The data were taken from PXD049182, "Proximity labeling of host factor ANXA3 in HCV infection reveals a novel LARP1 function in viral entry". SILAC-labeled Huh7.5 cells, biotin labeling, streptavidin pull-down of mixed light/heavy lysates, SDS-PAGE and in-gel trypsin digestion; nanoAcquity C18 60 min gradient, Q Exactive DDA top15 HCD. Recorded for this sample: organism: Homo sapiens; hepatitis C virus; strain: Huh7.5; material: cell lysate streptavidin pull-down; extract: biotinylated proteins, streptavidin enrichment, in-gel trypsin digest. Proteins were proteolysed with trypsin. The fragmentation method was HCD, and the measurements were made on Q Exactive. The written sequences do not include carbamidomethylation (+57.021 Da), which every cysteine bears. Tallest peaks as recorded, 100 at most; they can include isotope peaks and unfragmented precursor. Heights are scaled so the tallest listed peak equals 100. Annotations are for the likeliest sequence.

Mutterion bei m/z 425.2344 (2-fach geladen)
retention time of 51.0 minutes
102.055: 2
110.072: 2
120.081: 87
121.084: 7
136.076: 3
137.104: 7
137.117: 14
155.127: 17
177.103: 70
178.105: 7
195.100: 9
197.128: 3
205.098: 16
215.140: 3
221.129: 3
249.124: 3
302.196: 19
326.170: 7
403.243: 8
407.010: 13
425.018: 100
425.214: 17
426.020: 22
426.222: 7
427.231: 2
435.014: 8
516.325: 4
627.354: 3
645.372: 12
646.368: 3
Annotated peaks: y_1 at 155.127 | y_2 at 302.196 | y_3 at 403.243 | y_4 at 516.325 | y_5 at 645.372 | b_2 at 205.098 | y_1-H2O at 137.117 | y_5-H2O at 627.354 | a_2 at 177.103 | int LT-H2O at 197.128 | int LT at 215.140 | int TF-CO at 221.129 | int TF at 249.124 | immonium E at 102.055 | immonium F at 120.081 | immonium F iso1 at 121.084 | a_2 iso1 at 178.105
Call: GFELTFK(+8.01) [secure, 99%]
Modifications: a heavy SILAC label on K7
Elemental formula: C35[13C]6H60N6[15N]2O11
Precursor error: +2.2 ppm
Share of listed intensity explained: 58%
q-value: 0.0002